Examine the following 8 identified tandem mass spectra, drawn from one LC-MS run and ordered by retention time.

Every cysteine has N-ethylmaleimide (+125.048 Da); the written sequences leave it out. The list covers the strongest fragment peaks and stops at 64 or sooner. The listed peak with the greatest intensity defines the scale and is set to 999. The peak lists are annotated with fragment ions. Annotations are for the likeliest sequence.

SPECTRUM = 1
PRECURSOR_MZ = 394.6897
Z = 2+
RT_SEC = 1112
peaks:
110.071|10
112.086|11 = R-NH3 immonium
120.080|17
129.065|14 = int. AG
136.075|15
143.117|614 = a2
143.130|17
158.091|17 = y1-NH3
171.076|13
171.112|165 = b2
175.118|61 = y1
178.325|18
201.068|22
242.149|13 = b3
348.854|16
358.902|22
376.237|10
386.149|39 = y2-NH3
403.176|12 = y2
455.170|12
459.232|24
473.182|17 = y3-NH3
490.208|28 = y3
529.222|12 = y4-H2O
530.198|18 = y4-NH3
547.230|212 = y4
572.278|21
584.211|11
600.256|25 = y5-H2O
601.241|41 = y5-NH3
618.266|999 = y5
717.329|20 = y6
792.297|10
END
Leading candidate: AVAGSCR
Match confidence: 99%
Runners-up: none in contention
Modified residues: only the fixed ones
Explained intensity: 91%
Order not fixed by the main ion series: none

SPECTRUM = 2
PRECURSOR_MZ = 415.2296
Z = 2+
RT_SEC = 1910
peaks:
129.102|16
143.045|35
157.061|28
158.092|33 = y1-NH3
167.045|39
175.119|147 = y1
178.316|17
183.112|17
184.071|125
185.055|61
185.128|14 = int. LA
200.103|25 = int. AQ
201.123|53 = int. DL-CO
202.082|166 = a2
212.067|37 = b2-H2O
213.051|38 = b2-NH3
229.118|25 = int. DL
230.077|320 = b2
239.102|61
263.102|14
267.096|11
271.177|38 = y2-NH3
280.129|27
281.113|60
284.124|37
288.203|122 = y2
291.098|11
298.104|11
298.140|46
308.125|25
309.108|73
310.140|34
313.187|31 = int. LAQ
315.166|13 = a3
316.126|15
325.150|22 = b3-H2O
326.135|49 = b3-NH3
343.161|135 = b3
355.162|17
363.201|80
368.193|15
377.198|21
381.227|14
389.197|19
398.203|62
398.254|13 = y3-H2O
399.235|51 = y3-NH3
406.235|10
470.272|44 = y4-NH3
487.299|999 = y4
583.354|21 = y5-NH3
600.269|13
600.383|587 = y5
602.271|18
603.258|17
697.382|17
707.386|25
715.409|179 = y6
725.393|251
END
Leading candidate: NDLAQLR
Match confidence: 99%
Runners-up: none in contention
Modified residues: none
Explained intensity: 70%
Order not fixed by the main ion series: A4-Q5

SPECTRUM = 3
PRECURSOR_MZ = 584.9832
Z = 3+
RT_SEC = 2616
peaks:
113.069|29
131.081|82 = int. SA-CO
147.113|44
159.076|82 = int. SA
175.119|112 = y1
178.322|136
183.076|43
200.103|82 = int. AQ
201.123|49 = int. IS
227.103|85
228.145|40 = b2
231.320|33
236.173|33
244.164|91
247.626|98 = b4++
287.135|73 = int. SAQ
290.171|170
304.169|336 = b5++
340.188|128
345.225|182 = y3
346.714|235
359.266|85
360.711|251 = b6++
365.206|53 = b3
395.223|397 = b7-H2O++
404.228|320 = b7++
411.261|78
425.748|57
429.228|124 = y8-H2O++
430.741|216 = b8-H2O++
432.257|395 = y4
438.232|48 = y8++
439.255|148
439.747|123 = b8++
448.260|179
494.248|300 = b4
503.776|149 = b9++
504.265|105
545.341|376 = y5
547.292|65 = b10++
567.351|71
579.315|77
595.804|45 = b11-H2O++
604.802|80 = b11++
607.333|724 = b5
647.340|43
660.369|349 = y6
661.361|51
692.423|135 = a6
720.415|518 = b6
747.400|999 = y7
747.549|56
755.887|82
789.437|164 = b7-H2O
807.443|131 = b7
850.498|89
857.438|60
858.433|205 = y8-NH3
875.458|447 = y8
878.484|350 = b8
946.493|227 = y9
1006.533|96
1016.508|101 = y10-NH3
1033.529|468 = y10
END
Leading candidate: ARHELISAQSDLSGLR
Match confidence: 99%
Runners-up: none in contention
Modified residues: none
Explained intensity: 79%
Order not fixed by the main ion series: A1-R2, G14-L15

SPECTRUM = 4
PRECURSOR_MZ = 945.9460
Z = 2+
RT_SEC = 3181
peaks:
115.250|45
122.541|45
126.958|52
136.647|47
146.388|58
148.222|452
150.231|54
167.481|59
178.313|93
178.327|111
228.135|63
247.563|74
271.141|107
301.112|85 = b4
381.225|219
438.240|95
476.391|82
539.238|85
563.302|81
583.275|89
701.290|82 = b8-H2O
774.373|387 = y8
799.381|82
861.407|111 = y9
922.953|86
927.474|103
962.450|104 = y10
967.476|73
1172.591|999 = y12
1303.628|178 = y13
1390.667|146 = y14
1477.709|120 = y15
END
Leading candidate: GAGDLSSMPLTSPPSGSSSR
Match confidence: 90%
Runners-up: none in contention
Modified residues: none
Explained intensity: 50%
Order not fixed by the main ion series: G1-D4, P9-L10, P13-R20

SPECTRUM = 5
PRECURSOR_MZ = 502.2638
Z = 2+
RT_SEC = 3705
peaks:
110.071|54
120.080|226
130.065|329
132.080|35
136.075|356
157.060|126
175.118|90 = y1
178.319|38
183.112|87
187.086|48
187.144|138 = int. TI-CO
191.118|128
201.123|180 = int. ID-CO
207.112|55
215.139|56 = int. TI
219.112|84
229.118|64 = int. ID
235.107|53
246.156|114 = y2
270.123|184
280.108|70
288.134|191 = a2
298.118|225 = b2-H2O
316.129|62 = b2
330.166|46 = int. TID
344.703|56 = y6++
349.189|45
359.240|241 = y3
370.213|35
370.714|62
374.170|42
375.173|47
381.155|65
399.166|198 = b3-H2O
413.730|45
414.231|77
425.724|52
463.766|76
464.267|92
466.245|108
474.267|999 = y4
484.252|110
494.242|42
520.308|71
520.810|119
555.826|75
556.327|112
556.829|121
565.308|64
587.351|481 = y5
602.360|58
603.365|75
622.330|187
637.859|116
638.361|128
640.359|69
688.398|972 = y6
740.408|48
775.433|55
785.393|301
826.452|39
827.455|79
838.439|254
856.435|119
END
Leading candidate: EWTIDLAR
Match confidence: 99%
Runners-up: none in contention
Modified residues: none
Explained intensity: 46%
Order not fixed by the main ion series: E1-W2

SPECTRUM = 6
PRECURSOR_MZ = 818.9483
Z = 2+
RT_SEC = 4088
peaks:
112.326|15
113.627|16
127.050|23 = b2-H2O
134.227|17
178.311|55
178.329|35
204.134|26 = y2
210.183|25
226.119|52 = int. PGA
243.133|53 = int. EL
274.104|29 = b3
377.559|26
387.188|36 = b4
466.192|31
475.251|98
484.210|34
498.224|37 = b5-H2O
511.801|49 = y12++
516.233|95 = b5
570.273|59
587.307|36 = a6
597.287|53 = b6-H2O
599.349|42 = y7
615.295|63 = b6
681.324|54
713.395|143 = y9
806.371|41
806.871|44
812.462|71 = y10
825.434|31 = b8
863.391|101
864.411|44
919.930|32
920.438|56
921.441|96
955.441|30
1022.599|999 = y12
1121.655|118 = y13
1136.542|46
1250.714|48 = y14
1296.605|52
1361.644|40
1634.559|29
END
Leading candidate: GSELEVPIVGGPGAAVGK
Match confidence: 90%
Runners-up: none in contention
Modified residues: none
Explained intensity: 65%
Order not fixed by the main ion series: G1-E3, P7-I8, P12-V16, G17-K18

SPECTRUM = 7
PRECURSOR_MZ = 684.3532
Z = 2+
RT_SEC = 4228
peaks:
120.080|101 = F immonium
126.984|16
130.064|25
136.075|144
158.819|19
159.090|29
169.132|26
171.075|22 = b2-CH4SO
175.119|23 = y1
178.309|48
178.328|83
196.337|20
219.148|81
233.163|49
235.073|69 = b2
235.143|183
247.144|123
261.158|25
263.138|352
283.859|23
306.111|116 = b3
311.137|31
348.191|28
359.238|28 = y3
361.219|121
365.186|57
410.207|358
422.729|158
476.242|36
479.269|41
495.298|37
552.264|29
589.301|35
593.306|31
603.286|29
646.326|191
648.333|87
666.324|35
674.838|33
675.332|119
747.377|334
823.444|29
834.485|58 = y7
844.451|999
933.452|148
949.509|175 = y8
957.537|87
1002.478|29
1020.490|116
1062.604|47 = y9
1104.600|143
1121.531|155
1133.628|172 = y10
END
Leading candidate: SM(+15.99)ALDSFQLLAR
Match confidence: 90%
Runners-up: none in contention
Modified residues: oxidation on M2
Explained intensity: 15%
Order not fixed by the main ion series: S1-M2, S6-L9, L10-A11
Probably mixed in: VYFLPVTADSVR/2 at m/z 683.87, with b2 263.138, y3 361.219, b3 410.207, y4 476.242, y6 648.333, y8 844.451, y9 957.537, y10 1104.600

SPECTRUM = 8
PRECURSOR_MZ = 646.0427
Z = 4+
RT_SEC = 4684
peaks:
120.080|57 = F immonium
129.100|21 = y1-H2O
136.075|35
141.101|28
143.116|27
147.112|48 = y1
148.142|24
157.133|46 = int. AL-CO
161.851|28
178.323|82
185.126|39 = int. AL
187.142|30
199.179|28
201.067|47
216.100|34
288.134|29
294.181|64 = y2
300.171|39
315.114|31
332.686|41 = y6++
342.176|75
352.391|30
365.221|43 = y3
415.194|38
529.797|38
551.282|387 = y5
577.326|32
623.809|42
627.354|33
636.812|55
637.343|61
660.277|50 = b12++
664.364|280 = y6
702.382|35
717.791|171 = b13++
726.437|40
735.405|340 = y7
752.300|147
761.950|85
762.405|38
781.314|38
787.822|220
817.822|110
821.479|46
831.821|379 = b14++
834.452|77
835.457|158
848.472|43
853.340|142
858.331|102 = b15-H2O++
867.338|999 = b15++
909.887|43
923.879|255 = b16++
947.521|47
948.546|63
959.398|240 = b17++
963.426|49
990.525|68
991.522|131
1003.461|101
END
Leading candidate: GDLEVDDHHTAEDCALALGEAFK
Match confidence: 90%
Runners-up: none in contention
Modified residues: only the fixed ones
Explained intensity: 58%
Order not fixed by the main ion series: G1-E12, G19-E20

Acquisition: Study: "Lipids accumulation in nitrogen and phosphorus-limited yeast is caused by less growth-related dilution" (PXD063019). Species in the dataset: Yarrowia lipolytica and Rhodotorula toruloides. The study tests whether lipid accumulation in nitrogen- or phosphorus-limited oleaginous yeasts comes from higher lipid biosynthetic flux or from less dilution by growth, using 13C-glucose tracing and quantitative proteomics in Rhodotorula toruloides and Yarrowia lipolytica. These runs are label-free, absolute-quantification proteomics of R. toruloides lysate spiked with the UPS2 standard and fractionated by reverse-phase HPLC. Conditions of this sample: strain: IFO0880; material: cells; method: label-free data-dependent acquisition, Orbitrap Fusion Lumos. The digestion used trypsin. Note that fragmentation was by HCD.